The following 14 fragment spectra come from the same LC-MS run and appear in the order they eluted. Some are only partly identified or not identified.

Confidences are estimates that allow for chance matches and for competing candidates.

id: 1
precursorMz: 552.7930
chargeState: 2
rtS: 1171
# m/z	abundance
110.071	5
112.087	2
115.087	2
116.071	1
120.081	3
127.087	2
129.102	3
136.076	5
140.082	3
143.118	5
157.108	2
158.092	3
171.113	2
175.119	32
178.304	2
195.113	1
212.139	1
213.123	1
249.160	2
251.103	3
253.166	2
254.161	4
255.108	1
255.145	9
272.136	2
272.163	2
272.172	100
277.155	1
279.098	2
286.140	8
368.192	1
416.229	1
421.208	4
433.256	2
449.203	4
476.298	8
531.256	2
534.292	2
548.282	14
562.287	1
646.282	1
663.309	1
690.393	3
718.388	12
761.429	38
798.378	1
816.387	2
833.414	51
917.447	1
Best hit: GIDYLRDPR, 95%
Error: -0.8 ppm | Bond coverage: 7 of 8 | From protein: Malic enzyme (O3P69_009374, A0AAW0SV84)
Interpreted peaks: imm. R-NH3 112.087; imm. Y 136.076; a2 143.118; y1-H2O 157.108; y1-NH3 158.092; b2 171.113; y1 175.119; int(YL-CO) 249.160; int(DY-CO) 251.103; y2-H2O 254.161; y2-NH3 255.145; int(RD) 272.136; y2 272.172; int(YL) 277.155; int(DY) 279.098; b3 286.140; a4 421.208; int(YLR) 433.256; b4 449.203; a5 534.292; int(DYLR) 548.282; b5 562.287; a6 690.393; b6 718.388; b7-NH3 816.387; b7 833.414; y7-NH3 917.447

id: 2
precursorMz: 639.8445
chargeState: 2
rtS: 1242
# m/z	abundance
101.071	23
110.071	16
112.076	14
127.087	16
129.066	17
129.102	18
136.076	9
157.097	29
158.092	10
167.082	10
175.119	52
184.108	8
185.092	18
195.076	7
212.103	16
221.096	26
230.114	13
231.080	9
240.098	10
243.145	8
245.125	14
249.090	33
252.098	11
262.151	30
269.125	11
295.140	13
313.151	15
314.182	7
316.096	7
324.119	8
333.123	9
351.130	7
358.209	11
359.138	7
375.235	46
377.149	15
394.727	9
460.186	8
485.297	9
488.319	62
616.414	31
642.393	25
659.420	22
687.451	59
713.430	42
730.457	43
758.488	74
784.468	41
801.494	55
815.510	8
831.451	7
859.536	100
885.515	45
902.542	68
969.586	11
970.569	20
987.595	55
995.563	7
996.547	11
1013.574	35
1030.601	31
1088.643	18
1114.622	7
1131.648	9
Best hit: no reliable match

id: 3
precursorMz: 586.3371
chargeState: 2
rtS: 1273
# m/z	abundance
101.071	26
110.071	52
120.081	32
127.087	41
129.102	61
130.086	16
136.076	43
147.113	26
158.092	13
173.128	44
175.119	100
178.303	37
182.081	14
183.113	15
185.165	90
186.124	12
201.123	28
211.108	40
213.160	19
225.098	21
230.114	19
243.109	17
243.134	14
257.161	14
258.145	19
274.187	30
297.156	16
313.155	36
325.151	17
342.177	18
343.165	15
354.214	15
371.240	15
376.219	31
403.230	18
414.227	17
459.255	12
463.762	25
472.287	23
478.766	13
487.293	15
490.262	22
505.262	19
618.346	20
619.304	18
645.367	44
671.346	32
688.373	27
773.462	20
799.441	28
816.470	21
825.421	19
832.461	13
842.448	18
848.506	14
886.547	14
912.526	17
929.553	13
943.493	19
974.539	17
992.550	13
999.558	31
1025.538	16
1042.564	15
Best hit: VIQNVLETQK, 90%
Error: -1.0 ppm | Bond coverage: 5 of 9 | From protein: Myosin motor domain-containing protein (O3P69_018921, A0AAW0SHC1)
Interpreted peaks: imm. Q 101.071; y1-H2O 129.102; y1-NH3 130.086; y1 147.113; a2 185.165; b2 213.160; y2-H2O 257.161; y2-NH3 258.145; y3 376.219; y4 505.262; y5 618.346

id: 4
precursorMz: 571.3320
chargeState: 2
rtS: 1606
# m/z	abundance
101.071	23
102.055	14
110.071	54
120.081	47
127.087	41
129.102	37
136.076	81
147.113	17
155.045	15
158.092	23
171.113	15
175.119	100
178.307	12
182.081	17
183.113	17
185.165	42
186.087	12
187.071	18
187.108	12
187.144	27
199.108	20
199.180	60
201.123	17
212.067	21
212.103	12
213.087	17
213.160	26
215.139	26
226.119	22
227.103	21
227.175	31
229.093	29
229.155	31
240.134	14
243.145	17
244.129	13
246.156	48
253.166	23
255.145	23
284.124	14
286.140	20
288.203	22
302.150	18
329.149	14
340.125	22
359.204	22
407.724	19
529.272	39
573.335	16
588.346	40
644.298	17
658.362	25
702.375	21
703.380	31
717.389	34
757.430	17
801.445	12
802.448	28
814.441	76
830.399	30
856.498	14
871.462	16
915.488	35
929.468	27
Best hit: IITPEGAATLR, 90%
Error: -0.7 ppm | Bond coverage: 6 of 10 | From protein: Microtubule-actin cross-linking factor 1 (O3P69_011965, A0AAW0SK90)
Interpreted peaks: imm. E 102.055; y1-NH3 158.092; y1 175.119; a2 199.180; int(AAT-H2O) 226.119; b2 227.175; int(AAT) 244.129; int(PEG) 284.124; y2 288.203; y8^2 407.724; y6 588.346; y7 717.389; y8 814.441; y9 915.488

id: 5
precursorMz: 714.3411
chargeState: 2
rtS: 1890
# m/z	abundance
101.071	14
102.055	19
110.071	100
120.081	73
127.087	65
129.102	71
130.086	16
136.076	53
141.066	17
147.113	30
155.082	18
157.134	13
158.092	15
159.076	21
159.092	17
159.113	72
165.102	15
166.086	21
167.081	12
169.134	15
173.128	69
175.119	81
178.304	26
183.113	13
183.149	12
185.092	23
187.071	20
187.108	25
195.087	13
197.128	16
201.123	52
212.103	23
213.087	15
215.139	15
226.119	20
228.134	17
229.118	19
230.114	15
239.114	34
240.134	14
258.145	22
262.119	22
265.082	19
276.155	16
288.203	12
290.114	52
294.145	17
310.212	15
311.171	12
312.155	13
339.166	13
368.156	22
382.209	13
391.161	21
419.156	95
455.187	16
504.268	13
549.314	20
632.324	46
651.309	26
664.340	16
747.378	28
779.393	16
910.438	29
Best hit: SVEAM[+15.9949]NYLDIEK, 40%
Interpreted peaks: imm. E 102.055; y1-H2O 129.102; y1-NH3 130.086; imm. Y 136.076; y1 147.113; a2 159.113; b2 187.108; y2-H2O 258.145; y2 276.155; y4 504.268

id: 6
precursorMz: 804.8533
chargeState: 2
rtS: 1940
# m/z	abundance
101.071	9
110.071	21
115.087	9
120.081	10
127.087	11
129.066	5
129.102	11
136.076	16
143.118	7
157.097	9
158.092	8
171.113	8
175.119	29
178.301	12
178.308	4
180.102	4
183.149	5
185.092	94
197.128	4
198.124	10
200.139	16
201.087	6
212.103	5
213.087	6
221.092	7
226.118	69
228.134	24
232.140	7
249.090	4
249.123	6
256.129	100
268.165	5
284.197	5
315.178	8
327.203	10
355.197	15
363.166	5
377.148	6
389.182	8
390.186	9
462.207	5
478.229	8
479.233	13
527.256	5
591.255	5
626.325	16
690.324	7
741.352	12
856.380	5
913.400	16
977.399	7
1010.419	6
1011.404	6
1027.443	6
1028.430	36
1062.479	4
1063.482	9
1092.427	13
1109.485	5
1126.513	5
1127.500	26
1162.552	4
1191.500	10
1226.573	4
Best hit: [+42.0106]-AAAVVNGDDVM[+15.9949]EM[+15.9949]GR, 50%
Interpreted peaks: a2 157.097; y1-NH3 158.092; y1 175.119; b2 185.092; a3 228.134; y2 232.140; b3 256.129; y3-CH4SO 315.178; a4 327.203; b4 355.197; y5-CH4SO 591.255; y6-CH4SO 690.324; y9-CH4SO 977.399

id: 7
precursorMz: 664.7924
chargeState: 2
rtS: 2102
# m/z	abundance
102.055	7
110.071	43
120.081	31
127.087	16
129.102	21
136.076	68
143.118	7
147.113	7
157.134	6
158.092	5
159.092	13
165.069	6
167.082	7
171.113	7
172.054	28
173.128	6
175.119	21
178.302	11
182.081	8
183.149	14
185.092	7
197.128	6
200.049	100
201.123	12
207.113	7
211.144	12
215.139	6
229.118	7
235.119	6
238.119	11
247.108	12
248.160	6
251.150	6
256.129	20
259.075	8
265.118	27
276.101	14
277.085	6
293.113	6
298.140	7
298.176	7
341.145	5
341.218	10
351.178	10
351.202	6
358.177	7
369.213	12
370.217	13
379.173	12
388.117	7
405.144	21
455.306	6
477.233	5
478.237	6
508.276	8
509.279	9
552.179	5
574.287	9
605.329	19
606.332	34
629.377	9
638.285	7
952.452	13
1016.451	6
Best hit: no reliable match

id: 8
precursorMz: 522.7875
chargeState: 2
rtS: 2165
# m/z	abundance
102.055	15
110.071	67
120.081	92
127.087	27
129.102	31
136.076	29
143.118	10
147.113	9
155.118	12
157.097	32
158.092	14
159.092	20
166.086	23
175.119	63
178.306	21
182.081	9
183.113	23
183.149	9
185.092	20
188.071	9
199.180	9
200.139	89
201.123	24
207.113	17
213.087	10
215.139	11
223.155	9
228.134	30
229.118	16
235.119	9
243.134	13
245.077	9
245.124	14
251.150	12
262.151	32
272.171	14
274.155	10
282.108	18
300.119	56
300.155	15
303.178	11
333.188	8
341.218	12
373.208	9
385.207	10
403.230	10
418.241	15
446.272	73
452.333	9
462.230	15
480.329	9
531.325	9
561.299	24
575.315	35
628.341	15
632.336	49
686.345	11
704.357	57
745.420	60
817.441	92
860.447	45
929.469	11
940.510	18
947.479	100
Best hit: NLLELAESR, 95%
Error: -0.6 ppm | Bond coverage: 6 of 8 | From protein: FAS1 domain-containing protein (O3P69_006221, A0AAW0U9L5)
Interpreted peaks: imm. E 102.055; y1-NH3 158.092; y1 175.119; a2 200.139; b2 228.134; y2-NH3 245.124; y2 262.151; b3 341.218; y4 462.230; y5 575.315; y6-H2O 686.345; y6 704.357; y7 817.441

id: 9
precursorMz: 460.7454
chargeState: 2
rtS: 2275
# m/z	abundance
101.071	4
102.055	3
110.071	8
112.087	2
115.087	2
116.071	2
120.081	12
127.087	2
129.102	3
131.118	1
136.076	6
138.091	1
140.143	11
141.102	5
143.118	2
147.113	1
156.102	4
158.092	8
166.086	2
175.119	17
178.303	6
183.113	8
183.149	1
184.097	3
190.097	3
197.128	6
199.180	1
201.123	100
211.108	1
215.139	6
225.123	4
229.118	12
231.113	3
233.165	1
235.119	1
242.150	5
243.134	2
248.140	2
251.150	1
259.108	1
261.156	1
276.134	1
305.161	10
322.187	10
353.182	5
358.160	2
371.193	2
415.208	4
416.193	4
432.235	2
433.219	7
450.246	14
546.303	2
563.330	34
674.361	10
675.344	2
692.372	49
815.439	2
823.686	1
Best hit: DLELQFR, 85%
Error: -0.1 ppm | Bond coverage: 5 of 6 | From protein: LIM zinc-binding domain-containing protein (O3P69_004616, A0AAW0UCR7)
Interpreted peaks: imm. Q 101.071; imm. E 102.055; imm. R-NH3 112.087; imm. F 120.081; y1-NH3 158.092; y1 175.119; a2 201.123; b2-H2O 211.108; int(LE-CO) 215.139; int(LE-H2O) 225.123; b2 229.118; int(LQ) 242.150; int(LE) 243.134; int(QF-CO) 248.140; int(QF) 276.134; y2-NH3 305.161; y2 322.187; int(ELQ-H2O) 353.182; b3 358.160; int(ELQ) 371.193; y3-H2O 432.235; y3-NH3 433.219; y3 450.246; y4-NH3 546.303; y4 563.330; y5-H2O 674.361; y5-NH3 675.344; y5 692.372

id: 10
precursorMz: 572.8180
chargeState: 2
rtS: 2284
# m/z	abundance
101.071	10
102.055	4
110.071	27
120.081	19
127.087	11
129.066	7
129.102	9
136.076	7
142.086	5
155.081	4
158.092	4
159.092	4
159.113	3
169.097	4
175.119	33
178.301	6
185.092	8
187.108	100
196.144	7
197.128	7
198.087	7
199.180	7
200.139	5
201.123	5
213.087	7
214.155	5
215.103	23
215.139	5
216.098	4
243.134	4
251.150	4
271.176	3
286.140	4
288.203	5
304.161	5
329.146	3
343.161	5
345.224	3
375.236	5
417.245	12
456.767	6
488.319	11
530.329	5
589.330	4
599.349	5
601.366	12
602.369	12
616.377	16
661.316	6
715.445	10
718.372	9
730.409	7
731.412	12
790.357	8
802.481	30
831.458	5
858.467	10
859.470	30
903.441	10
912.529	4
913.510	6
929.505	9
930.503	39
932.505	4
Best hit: DVQSVQSLLR, 98%
Error: -2.9 ppm | Bond coverage: 7 of 9 | From protein: Uncharacterized protein (O3P69_015136, A0AAW0T3F9)
Interpreted peaks: imm. Q 101.071; y1-NH3 158.092; y1 175.119; a2 187.108; b2 215.103; y2-NH3 271.176; y2 288.203; b3 343.161; y8-H2O^2 456.767; y4 488.319; y5-NH3 599.349; y5 616.377; y6 715.445; y7 802.481; y8-H2O 912.529; y8-NH3 913.510
Likely co-fragmented peptide: DVAGAEALLER, 2+, precursor 572.30. Ions: b3 286.140; y2 304.161; y3 417.245; y4 530.329; y5 601.366; y6 730.409; y8 858.467; y9 929.505

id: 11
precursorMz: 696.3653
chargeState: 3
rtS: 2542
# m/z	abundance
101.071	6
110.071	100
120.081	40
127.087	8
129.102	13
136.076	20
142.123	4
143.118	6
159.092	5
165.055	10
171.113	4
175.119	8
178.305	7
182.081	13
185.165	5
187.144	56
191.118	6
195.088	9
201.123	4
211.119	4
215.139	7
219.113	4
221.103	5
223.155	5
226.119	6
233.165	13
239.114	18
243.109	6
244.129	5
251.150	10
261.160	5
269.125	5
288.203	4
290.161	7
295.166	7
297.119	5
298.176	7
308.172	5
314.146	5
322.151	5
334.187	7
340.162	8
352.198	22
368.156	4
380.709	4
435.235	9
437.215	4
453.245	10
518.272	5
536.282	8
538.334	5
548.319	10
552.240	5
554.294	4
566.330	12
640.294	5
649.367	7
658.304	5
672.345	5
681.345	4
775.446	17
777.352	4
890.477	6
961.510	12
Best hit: unknown

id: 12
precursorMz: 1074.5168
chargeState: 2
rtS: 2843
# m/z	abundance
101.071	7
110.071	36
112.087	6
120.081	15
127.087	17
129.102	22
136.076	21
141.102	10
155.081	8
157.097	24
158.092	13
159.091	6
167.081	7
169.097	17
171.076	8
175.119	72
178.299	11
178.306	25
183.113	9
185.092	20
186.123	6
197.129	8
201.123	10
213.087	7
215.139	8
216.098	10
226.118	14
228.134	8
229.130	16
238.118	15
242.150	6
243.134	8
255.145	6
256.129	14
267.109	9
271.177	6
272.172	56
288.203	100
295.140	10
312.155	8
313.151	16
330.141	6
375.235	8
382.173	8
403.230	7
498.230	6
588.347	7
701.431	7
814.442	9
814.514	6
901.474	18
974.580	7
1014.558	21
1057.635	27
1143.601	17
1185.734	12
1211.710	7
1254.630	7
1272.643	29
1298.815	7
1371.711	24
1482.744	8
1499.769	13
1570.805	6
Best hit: SPAGSNAQVEELSSQLM[+15.9949]DLR, 70%
Interpreted peaks: imm. Q 101.071; imm. R-NH3 112.087; a2 157.097; y1-NH3 158.092; b2-H2O 167.081; y1 175.119; b2 185.092; int(AGS) 216.098; int(PAG) 226.118; a3 228.134; b3-H2O 238.118; b3 256.129; y2-NH3 271.177; y2 288.203; b4-H2O 295.140; b4 313.151; int(AGSN) 330.141; b5-H2O 382.173; y3 403.230; int(PAGSNA) 498.230; y7-CH4SO 814.442; y8-CH4SO 901.474; y9-CH4SO 1014.558; y10-CH4SO 1143.601; y11-CH4SO 1272.643; y12-CH4SO 1371.711; y13-CH4SO 1499.769; y14-CH4SO 1570.805

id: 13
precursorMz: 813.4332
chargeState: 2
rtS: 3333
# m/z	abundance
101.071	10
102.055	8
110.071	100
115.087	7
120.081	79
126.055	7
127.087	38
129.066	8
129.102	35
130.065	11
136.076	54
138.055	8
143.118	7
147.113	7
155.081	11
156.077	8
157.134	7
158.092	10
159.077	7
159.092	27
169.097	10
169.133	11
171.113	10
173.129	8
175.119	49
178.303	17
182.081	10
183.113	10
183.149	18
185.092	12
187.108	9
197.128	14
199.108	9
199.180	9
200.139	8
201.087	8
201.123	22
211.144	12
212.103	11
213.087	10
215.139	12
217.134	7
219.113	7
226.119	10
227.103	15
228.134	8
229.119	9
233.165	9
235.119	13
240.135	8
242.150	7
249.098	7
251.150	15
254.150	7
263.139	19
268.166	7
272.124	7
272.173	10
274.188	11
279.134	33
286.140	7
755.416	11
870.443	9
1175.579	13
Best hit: [-17.0265]-QIILGTFDQTIHTR, 25% or TVPFRSPWRWHR with an M+1 precursor, 5%
Interpreted peaks, taking the likeliest candidate: imm. Q 101.071; imm. H 110.071; imm. F 120.081; y1-NH3 158.092; y1 175.119; a2 197.128; y6 755.416; y7 870.443; y10 1175.579

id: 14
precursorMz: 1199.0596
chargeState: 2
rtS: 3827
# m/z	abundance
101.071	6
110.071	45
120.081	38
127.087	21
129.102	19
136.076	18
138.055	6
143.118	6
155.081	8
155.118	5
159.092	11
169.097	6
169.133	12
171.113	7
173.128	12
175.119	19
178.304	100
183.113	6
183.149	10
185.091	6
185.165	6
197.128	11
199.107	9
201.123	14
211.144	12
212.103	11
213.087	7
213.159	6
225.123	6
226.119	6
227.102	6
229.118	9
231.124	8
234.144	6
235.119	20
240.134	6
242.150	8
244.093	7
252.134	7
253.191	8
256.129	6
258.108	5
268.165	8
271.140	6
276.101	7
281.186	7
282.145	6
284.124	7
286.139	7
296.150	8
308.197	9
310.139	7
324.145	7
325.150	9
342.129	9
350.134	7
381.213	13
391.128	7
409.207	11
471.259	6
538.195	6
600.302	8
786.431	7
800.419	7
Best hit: unknown

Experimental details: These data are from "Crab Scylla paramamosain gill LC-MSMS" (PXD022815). Taxonomy: Scylla paramamosain. Peptides were generated by digestion with trypsin. Instrument: Orbitrap Fusion Lumos (fragmentation by HCD).